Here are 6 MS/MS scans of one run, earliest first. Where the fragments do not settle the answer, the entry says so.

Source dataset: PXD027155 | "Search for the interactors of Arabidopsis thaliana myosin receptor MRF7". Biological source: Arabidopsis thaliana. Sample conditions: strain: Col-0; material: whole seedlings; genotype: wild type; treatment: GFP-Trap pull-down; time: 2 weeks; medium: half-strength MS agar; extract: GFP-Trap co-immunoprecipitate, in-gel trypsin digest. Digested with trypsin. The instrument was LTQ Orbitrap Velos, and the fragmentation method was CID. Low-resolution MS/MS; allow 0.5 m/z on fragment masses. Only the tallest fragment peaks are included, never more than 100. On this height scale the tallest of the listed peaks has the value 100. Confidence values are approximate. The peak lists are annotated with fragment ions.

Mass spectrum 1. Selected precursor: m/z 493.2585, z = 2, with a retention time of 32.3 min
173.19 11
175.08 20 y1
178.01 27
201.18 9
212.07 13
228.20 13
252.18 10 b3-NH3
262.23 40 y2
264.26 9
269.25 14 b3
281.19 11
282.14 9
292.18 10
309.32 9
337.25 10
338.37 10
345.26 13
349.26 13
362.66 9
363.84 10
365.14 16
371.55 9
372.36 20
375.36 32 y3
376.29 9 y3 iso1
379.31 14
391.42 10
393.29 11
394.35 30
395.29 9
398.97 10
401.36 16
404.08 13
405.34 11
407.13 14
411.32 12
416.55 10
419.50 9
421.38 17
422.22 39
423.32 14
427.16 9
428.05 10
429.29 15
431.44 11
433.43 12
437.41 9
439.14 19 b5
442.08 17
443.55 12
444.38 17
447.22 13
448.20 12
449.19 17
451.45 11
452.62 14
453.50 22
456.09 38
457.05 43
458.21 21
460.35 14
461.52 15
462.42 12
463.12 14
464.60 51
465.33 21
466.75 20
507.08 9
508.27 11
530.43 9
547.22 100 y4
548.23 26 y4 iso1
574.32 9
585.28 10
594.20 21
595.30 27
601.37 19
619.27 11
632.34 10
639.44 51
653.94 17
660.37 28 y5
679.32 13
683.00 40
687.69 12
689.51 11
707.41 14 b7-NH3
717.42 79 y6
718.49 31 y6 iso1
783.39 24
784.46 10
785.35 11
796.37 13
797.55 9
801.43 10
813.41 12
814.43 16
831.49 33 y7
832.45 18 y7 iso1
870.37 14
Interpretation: GPNGLD(+57.02)LSR
Confidence: good

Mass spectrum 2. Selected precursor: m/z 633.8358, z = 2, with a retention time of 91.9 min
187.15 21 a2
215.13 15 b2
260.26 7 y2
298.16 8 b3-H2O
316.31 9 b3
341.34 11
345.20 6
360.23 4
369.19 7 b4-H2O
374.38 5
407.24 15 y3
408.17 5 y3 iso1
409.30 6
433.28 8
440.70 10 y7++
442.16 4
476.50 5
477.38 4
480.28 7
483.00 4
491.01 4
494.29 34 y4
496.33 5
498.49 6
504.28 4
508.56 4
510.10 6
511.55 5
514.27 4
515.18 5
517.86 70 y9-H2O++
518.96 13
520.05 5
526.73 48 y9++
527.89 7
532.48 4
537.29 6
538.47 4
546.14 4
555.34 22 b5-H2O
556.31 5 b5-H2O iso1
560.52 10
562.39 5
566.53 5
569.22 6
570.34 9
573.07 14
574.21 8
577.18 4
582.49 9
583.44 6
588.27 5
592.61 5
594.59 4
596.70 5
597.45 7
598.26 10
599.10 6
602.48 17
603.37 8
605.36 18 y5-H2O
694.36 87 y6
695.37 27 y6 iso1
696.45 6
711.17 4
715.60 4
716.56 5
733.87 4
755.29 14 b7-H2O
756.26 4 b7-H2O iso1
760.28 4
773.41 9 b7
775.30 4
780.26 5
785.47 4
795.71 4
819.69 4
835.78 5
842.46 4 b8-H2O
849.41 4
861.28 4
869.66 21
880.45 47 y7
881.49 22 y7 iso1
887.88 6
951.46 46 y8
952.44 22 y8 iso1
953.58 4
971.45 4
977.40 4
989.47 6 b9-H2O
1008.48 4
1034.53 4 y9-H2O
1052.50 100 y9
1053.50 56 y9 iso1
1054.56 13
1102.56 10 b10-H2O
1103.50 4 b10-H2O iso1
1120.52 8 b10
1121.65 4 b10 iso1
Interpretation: TLTAE(+57.02)AESFLK
Confidence: good

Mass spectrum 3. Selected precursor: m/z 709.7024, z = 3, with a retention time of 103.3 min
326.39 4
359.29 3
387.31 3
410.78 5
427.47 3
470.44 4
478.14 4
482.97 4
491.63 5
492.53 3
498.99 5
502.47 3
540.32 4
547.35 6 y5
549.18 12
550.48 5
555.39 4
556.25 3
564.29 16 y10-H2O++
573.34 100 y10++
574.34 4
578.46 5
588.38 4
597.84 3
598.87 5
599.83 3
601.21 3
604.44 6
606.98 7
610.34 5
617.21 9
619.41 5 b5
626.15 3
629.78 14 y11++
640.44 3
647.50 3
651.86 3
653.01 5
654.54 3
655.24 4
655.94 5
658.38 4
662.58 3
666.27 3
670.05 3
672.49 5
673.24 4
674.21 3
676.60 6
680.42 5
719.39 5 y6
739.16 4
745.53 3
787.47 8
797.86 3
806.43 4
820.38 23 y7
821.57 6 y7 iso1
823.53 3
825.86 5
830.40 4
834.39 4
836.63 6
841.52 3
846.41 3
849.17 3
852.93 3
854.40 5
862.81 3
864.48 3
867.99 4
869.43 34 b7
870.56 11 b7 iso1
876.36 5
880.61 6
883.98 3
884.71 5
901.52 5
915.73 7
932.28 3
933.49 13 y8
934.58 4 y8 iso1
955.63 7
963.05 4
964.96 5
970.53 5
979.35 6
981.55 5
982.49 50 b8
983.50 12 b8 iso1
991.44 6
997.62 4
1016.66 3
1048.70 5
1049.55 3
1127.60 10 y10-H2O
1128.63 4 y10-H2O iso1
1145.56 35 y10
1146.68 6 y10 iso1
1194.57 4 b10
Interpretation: KFETLSYLPDLTD(+57.02)SELAK
Confidence: fair
Other possibilities: KFETLSYLPDLTDSE(+57.02)LAK (speculative)
These differ only in where the modification sits.

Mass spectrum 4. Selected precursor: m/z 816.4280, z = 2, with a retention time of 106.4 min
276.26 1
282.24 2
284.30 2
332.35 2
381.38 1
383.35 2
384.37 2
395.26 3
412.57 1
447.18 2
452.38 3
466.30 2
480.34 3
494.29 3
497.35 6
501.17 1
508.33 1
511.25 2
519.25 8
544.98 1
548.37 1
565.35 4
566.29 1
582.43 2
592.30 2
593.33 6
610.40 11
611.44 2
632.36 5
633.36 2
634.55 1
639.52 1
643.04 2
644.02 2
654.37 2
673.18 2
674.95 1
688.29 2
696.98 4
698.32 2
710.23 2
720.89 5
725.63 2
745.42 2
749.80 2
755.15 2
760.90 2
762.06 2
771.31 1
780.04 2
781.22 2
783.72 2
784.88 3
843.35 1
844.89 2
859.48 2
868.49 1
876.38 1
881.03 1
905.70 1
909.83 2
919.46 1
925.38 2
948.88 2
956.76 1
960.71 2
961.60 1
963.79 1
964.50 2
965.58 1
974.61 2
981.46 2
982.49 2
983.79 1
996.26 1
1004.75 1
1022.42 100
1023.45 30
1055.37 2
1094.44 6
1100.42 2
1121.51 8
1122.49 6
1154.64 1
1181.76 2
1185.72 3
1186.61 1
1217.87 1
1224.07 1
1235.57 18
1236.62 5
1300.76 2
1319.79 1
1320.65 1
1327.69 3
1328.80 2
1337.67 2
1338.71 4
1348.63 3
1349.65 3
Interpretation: not identified

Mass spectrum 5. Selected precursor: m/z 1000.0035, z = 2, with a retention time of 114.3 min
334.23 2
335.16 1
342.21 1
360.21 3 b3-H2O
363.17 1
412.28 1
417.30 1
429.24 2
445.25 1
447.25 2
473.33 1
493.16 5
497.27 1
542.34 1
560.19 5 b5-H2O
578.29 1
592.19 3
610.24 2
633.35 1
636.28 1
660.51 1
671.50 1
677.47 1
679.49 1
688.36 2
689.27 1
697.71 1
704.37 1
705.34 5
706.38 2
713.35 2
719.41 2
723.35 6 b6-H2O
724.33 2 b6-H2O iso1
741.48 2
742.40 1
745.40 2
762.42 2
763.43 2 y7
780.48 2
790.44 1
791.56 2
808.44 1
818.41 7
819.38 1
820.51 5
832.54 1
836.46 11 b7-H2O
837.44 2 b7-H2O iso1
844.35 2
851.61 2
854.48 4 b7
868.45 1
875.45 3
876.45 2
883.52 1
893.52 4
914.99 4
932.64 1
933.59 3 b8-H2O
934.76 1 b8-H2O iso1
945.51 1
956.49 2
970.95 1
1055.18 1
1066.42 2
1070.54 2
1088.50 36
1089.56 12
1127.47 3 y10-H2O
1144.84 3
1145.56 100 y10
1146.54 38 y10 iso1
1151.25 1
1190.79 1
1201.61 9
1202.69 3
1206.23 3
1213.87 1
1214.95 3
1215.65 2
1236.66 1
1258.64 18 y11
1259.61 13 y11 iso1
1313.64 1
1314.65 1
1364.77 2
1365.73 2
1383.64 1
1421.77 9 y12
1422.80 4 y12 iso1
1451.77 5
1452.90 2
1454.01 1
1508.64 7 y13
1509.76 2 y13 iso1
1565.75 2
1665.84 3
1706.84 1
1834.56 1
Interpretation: FETLSYLPD(+57.02)LTDSELAK
Confidence: tentative
Other possibilities: FETLSYLPDLTD(+57.02)SELAK (speculative)
These differ only in where the modification sits.

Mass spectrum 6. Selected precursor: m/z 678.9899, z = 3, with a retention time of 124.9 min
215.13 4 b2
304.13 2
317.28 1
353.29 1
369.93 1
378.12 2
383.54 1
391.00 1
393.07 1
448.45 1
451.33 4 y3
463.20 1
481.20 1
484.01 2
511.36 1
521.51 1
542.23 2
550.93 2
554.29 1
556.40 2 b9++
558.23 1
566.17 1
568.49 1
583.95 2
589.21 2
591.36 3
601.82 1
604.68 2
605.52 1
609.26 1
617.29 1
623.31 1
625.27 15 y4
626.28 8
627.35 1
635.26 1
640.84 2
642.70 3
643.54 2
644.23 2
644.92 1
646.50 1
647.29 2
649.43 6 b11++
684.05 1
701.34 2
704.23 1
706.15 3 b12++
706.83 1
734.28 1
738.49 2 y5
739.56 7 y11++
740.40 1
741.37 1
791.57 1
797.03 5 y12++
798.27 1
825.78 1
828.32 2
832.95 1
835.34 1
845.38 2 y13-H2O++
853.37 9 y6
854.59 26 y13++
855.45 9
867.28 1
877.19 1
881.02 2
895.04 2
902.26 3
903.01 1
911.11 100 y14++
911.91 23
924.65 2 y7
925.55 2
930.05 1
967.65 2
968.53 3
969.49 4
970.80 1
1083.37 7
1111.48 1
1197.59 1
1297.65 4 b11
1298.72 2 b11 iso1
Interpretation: TIIDDFKDYADLC(+71.04)FER
Confidence: fair